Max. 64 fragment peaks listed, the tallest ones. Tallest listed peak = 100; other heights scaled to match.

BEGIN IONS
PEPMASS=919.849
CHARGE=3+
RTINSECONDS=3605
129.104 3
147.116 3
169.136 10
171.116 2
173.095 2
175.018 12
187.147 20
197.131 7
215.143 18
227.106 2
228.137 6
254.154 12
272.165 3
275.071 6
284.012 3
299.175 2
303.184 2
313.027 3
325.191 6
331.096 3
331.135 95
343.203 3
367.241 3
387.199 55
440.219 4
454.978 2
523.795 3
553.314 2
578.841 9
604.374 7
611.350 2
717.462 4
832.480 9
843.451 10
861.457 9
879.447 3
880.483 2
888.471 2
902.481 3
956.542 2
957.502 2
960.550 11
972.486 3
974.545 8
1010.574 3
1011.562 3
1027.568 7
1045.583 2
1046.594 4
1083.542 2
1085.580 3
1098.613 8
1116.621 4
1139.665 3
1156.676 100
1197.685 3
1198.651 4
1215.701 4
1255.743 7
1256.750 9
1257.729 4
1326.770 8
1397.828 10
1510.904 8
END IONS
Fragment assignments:
y1-H2O 129.104
y1 147.116
internal PVQ 325.191
internal AVPV 367.241
internal PVQD 440.219
y11 2+ 578.841
y6 604.374
y7 717.462
y9 960.550
y11 1156.676
y12 1255.743
y12 M+1 1256.750
y13 1326.770
y14 1397.828
y15 1510.904
Candidates, best first:
1. SAARTIIGSFN(deam)GALAAVPVQDLGSTVIK (prob. 0.90)
Monoisotopic mass: 2756.5072 Da; Share of listed intensity explained: 33%; Bonds covered: 9 of 27; Protein match: Acetyl-CoA acetyltransferase, cytosolic (ACAT2, Q9BWD1); Location: 12-39; Observed mass: 2756.525 Da

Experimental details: The sample was taken from Homo sapiens. Fragmentation was carried out by HCD.